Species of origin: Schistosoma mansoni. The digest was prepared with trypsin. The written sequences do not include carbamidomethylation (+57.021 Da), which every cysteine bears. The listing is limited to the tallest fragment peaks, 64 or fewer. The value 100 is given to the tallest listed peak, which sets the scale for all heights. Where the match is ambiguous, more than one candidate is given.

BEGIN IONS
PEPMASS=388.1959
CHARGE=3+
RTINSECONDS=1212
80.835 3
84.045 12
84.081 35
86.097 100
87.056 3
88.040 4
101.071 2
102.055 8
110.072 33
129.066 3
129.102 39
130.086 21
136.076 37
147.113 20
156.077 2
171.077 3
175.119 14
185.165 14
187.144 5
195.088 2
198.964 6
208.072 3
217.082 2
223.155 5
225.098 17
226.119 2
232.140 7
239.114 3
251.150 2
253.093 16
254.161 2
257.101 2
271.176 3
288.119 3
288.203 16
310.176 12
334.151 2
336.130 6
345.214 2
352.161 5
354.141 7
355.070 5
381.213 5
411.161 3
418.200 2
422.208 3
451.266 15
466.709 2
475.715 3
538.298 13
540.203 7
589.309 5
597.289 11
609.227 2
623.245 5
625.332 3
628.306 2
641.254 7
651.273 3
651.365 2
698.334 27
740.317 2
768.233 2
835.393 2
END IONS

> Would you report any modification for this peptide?
No.

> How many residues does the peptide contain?
10 residues in total.

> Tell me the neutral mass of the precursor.
Neutral mass: 1161.566 Da; formula: (m/z − 1.00728) × 3.

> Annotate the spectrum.
immonium L/I 86.097
y1-H2O 129.102
immonium Y 136.076
immonium K-NH3 84.081
immonium H 110.072
y6 698.334
y1-NH3 130.086
y1 147.113
internal DH-CO 225.098
internal DH 253.093
a2 185.165
immonium E-H2O 84.045
y2 310.176
y5 597.289
immonium E 102.055
internal DHT 354.141
internal DHT-H2O 336.130
y3 381.213
internal VDH 352.161
immonium D 88.040
internal SEA 288.119
internal HT 239.114
y8++ 475.715
y7++ 418.200
y7 835.393
internal SE 217.082
y8-H2O++ 466.709

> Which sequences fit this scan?
LVDHTSEAYK - 99%

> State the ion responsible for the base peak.
The ion immonium L/I accounts for m/z 86.097: the immonium ion of leucine or isoleucine.

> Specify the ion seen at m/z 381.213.
The m/z 381.213 peak is y3, meaning the last 3 residues (AYK), charge 1+.

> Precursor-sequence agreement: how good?
The theoretical value, m/z 388.1961, yields a relative error of -0.6 ppm.

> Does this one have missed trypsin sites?
Missed sites: 0.